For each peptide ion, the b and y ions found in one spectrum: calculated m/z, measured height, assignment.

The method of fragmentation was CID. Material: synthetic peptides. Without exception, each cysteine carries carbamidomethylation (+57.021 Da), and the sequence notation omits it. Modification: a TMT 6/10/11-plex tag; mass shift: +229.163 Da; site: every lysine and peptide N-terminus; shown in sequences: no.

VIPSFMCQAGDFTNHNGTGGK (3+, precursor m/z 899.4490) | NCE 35
#1 329.239|0.260 b1
#2 376.276|0.070 y1
#3 433.297|0.120 y2
#4 442.323|0.570 b2
#5 450.248|0.130 y7^2
#6 490.319|0.320 y3
#7 507.270|0.050 y8^2
#8 539.375|0.010 b3
#9 557.794|0.040 y9^2
#10 591.366|0.150 y4
#11 626.407|0.080 b4
#12 631.328|0.350 y10^2
#13 648.388|0.570 y5
#14 688.841|0.060 y11^2
#15 717.352|0.150 y12^2
#16 752.871|0.100 y13^2
#17 762.431|0.650 y6
#18 773.476|0.280 b5
#19 904.516|0.180 b6
#20 962.436|0.050 y16^2
#21 967.958|0.290 b15^2
#22 1013.533|0.170 y8
#23 1024.980|0.410 b16^2
#24 1035.970|0.040 y17^2
#25 1053.490|0.100 b17^2
#26 1064.547|0.140 b7
#27 1079.486|0.050 y18^2
#28 1104.014|0.100 b18^2
#29 1114.580|0.160 y9
#30 1128.012|1.000 y19^2
#31 1132.525|0.050 b19^2
#32 1161.036|0.050 b20^2
#33 1184.554|0.290 y20^2
#34 1192.606|0.120 b8
#35 1261.649|0.220 y10
#36 1263.643|0.200 b9
#37 1320.664|0.060 b10
#38 1376.676|0.030 y11
#39 1433.697|0.100 y12
#40 1435.691|0.300 b11
#41 1504.734|0.050 y13
#42 1582.760|0.060 b12
#43 1683.807|0.040 b13
#44 1797.850|0.060 b14

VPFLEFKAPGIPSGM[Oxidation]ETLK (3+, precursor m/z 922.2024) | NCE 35
#1 329.239|0.238 b1
#2 376.276|0.143 y1
#3 489.360|0.048 y2
#4 554.299|0.143 y8^2
#5 590.407|0.095 y3
#6 660.410|0.286 b7^2
#7 687.879|0.095 y11^2
#8 695.929|0.286 b8^2
#9 719.450|0.048 y4
#10 744.455|0.048 b9^2
#11 772.966|0.238 b10^2
#12 815.486|0.428 b5
#13 829.508|1.000 b11^2
#14 878.034|0.143 b12^2
#15 975.560|0.095 y14^2
#16 1040.082|0.095 y15^2
#17 1107.592|0.428 y8
#18 1138.624|0.048 b17^2
#19 1195.166|0.048 b18^2
#20 1218.684|1.000 y18^2
#21 1220.676|0.048 y9
#22 1374.750|0.143 y11
#23 1390.850|0.048 b8

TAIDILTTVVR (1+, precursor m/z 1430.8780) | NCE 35
#1 402.255|0.010 b2
#2 474.303|0.020 y4
#3 515.339|0.030 b3
#4 575.351|0.030 y5
#5 630.366|0.290 b4
#6 688.435|0.050 y6
#7 743.450|0.190 b5
#8 801.519|1.000 y7
#9 856.534|0.250 b6
#10 916.546|0.050 y8
#11 957.582|0.140 b7
#12 1029.630|0.010 y9
#13 1058.630|0.090 b8
#14 1100.667|0.050 y10
#15 1157.698|0.090 b9
#16 1256.766|0.310 b10

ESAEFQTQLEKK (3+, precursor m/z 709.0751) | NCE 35
#1 359.213|0.240 b1
#2 367.270|0.400 y2^2
#3 376.276|0.280 y1
#4 431.792|0.160 y3^2
#5 446.245|0.120 b2
#6 488.334|0.240 y4^2
#7 517.282|0.160 b3
#8 552.363|0.120 y5^2
#9 602.887|0.360 y6^2
#10 646.325|0.760 b4
#11 666.916|0.080 y7^2
#12 733.534|0.320 y2
#13 740.450|0.600 y8^2
#14 793.393|0.320 b5
#15 804.972|0.240 y9^2
#16 840.490|0.240 y10^2
#17 862.576|0.400 y3
#18 875.475|0.680 b11^2
#19 884.006|1.000 y11^2
#20 921.452|0.320 b6
#21 975.660|0.920 y4
#22 1022.499|0.120 b7
#23 1103.719|0.080 y5
#24 1150.558|0.120 b8
#25 1204.767|0.120 y6
#26 1263.642|0.080 b9
#27 1392.684|0.160 b10